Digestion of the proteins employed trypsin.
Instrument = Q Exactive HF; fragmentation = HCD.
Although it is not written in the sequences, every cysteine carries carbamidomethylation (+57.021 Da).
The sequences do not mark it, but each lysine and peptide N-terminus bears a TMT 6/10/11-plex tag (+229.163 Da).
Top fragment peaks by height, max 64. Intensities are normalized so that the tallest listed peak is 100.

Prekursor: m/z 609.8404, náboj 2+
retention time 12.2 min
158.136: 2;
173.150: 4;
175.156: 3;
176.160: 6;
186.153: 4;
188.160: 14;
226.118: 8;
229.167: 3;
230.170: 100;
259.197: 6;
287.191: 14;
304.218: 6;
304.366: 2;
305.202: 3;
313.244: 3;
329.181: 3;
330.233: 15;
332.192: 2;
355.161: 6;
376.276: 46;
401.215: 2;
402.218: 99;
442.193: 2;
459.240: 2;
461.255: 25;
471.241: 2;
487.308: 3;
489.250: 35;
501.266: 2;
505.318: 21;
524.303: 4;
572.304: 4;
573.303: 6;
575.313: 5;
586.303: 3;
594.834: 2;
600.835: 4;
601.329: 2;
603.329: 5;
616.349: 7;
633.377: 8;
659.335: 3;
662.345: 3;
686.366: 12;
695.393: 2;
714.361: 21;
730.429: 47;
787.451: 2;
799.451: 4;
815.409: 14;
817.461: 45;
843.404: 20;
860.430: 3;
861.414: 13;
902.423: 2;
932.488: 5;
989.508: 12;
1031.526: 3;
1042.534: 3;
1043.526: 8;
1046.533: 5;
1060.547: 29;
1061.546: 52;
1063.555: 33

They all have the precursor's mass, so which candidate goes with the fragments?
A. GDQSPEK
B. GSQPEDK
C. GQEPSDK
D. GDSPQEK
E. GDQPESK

GDSPQEK, choice D.

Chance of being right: 99%
What each peak is:
- PQ internal, 226.12
- cleaved tag, 230.17
- a1, 259.20
- b1, 287.19
- PQE internal, 355.16
- y1, 376.28
- b2, 402.22
- SPQE internal, 442.19
- a3, 461.26
- b3-H2O, 471.24
- y2-H2O, 487.31
- b3, 489.25
- y2, 505.32
- b4, 586.30
- prec-H2O++, 600.84
- prec-NH3++, 601.33
- y3-NH3, 616.35
- y3, 633.38
- a5, 686.37
- b5, 714.36
- y4, 730.43
- y5-H2O, 799.45
- a6, 815.41
- y5, 817.46
- b6, 843.40
- y6, 932.49